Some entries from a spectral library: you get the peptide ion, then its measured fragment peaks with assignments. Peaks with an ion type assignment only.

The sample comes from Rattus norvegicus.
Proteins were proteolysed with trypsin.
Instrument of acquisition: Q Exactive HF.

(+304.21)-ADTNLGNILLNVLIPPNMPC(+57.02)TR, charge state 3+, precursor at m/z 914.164
227.175	2	IL internal
228.134	3	NL internal
285.156	2	NLG internal
305.214	2	whole tag
327.203	3	LNV internal
341.218	3	NIL internal
348.257	3	a1
440.285	4	LLNV internal
533.250	5	y4
706.369	16	b4
819.453	16	b5
875.386	9	y7
876.474	13	b6
955.413	10	y8-NH3
962.522	3	a7
972.439	100	y8
973.492	3	b7-NH3
990.518	39	b7
1075.606	5	a8
1085.522	14	y9
1086.574	3	b8-NH3
1103.602	62	b8
1198.606	19	y10
1216.686	20	b9
1297.678	3	y11
1329.770	6	b10
1411.719	6	y12
1443.815	3	b11
1524.804	3	y13
1524.858	3	b12-H2O
1542.881	25	b12
Estimated confidence: secure

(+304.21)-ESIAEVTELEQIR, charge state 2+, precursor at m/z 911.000
158.092	1	y1-NH3
175.119	5	y1
305.214	2	whole tag
406.262	1	a1
416.261	4	y3
434.257	6	b1
521.289	4	b2
606.378	2	a3
634.373	3	b3
658.388	5	y5
705.410	3	b4
787.432	1	y6
834.452	7	b5
933.521	5	b6
987.547	5	y8
1016.558	2	b7-H2O
1034.568	2	b7
1116.590	3	y9
1145.600	3	b8-H2O
1163.611	3	b8
1187.626	8	y10
1276.696	2	b9
1300.712	3	y11
1387.744	11	y12
1405.738	2	b10
1515.786	2	b11-H2O
1820.991	100	parent
Estimated confidence: secure

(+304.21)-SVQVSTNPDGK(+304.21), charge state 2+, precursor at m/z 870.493
305.214	7	whole tag
364.251	2	a1
392.246	14	b1
451.320	7	y1
463.320	3	a2
473.304	2	b2-H2O
491.314	12	b2
508.341	32	y2
591.378	3	a3
619.373	27	b3
623.368	2	y3
690.447	5	a4
702.411	2	y4-H2O
718.441	22	b4
720.421	43	y4
787.463	3	b5-H2O
805.473	12	b5
817.439	2	y5-NH3
834.463	11	y5
861.487	6	parent-H2O(2+)
861.979	8	parent-NH3(2+)
878.526	2	a6
888.509	7	b6-H2O
906.521	7	b6
935.511	8	y6
992.570	4	a7
1004.532	2	y7-H2O
1020.563	26	b7
1022.543	21	y7
1117.617	1	b8
1121.612	8	y8
1215.617	2	b9-NH3
1232.644	18	b9
1249.670	6	y9
1289.661	2	b10
1348.741	3	y10
1739.975	100	parent
Estimated confidence: secure

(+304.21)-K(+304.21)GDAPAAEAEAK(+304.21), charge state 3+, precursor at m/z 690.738
305.214	8	whole tag
451.319	21	y1
522.356	25	y2
651.399	18	y3
722.436	23	y4
737.516	4	b1
851.478	16	y5
909.564	70	b3
922.515	15	y6
952.606	5	a4
980.601	30	b4
993.556	8	y7
1077.653	6	b5
1090.605	26	y8
1120.696	9	a6
1148.690	26	b6
1161.642	23	y9
1191.733	4	a7
1219.727	22	b7
1320.776	6	a8
1333.691	7	y11
1348.770	34	b8
1419.808	20	b9
1548.850	22	b10
1619.885	10	b11
2070.198	100	parent
Estimated confidence: secure